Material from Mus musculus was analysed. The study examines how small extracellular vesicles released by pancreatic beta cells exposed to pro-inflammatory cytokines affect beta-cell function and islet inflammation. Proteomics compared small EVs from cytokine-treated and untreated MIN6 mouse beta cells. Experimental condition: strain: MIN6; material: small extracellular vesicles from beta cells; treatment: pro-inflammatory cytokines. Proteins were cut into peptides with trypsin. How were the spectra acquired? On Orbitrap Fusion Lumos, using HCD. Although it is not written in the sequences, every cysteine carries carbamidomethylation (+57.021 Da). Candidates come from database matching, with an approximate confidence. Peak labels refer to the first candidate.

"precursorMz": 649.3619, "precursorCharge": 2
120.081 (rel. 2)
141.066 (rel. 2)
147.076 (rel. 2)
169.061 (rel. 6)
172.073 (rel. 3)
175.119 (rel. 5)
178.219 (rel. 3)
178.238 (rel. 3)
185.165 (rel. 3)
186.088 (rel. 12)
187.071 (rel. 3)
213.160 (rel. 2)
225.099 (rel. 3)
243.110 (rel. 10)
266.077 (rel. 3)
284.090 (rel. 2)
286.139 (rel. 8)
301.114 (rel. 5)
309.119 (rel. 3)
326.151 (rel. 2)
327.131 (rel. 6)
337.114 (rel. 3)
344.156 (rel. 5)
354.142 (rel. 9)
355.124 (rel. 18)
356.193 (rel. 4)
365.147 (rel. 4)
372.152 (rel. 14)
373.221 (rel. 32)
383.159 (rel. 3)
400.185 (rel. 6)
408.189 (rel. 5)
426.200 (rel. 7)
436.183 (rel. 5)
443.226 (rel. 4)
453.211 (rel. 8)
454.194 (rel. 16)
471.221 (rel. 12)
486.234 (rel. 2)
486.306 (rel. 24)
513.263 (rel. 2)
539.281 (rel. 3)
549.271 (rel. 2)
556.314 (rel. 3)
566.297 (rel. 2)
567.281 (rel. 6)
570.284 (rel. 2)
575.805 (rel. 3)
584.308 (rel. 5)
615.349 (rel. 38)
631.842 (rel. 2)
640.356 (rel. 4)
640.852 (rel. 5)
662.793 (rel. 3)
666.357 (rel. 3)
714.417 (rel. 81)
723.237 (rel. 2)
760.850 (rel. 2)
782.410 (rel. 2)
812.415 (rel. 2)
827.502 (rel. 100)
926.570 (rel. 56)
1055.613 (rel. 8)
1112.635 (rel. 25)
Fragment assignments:
ion	m/z
b2-NH3	169.06
internal-NG	172.07
y1	175.12
internal-VI-CO	185.17
b2	186.09
internal-GE	187.07
internal-VI	213.16
b3-H2O	225.10
b3	243.11
internal-GEV	286.14
internal-NGE	301.11
a4	344.16
b4-H2O	354.14
b4-NH3	355.12
y3-NH3	356.19
b4	372.15
y3	373.22
internal-NGEV	400.19
a5	443.23
b5-H2O	453.21
b5-NH3	454.19
b5	471.22
y4	486.31
a6	556.31
b6-H2O	566.30
b6-NH3	567.28
b6	584.31
y5	615.35
p-H2O++	640.36
p-NH3++	640.85
y6	714.42
b8	812.42
y7	827.50
y8	926.57
y9	1055.61
y10	1112.64
Peptide: ANGEVIVEIPTR
Confidence in the match: 98%
Chemical formula: C56H96N16O19; Precursor error: +4.2 ppm; Bonds covered: 9 of 11; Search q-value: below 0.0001; Protein match: Neuroendocrine convertase 1 (Pcsk1, P63239)